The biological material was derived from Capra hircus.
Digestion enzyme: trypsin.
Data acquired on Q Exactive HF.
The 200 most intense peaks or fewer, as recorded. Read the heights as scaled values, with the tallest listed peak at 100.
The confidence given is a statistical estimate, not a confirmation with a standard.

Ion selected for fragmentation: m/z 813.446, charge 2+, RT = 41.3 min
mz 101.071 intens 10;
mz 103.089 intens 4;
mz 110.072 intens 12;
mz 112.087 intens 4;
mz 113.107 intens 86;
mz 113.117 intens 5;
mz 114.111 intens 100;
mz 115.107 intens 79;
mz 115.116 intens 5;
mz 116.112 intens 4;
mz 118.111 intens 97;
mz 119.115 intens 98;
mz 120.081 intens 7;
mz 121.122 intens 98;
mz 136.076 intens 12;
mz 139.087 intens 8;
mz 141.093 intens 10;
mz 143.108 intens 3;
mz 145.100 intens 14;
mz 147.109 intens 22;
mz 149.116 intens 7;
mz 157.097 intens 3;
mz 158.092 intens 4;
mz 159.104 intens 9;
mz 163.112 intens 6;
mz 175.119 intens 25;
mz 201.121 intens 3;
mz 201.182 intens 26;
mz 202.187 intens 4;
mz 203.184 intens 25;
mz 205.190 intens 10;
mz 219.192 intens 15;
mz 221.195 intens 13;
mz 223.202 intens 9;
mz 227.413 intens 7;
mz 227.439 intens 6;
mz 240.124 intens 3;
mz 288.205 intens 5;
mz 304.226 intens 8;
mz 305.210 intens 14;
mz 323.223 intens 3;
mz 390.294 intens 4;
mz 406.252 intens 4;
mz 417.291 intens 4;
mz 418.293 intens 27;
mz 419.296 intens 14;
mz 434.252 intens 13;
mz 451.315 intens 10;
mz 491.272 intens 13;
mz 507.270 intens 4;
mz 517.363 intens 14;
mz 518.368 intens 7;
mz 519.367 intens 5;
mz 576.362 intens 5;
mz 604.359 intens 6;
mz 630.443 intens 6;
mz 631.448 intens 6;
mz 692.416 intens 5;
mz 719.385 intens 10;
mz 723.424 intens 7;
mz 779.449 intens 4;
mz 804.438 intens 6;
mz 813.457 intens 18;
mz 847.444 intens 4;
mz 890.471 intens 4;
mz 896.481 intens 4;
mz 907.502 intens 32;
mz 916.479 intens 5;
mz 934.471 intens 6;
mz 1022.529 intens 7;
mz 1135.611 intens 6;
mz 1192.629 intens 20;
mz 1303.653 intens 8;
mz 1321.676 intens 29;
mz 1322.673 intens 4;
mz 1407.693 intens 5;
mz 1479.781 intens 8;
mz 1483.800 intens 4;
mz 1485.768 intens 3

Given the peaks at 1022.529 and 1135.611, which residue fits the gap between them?
The separation is 113.082, consistent with leucine or isoleucine (L/I) at residue mass 113.084.

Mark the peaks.
175.119 → y1
288.205 → y2
692.416 → y5
779.449 → y6
907.502 → y7
1022.529 → y8
1135.611 → y9
1192.629 → y10
434.252 → b1
491.272 → b2
604.359 → b3
719.385 → b4
847.444 → b5
934.471 → b6
158.092 → y1-NH3
890.471 → y7-NH3
916.479 → b6-H2O
1321.676 → b9-NH3
406.252 → a1
576.362 → a3
804.438 → p-H2O 2+
101.071 → imm(Q)
112.087 → imm(R-NH3)
136.076 → imm(Y)
305.210 → intact tag
113.107 → reporter ion
113.117 → reporter ion
114.111 → reporter ion
115.107 → reporter ion
115.116 → reporter ion
116.112 → reporter ion
118.111 → reporter ion
119.115 → reporter ion
121.122 → reporter ion
1322.673 → b9-NH3 isotope

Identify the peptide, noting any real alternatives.
(+304.21)-EGIDQSYQLLR
Est. probability: 0.99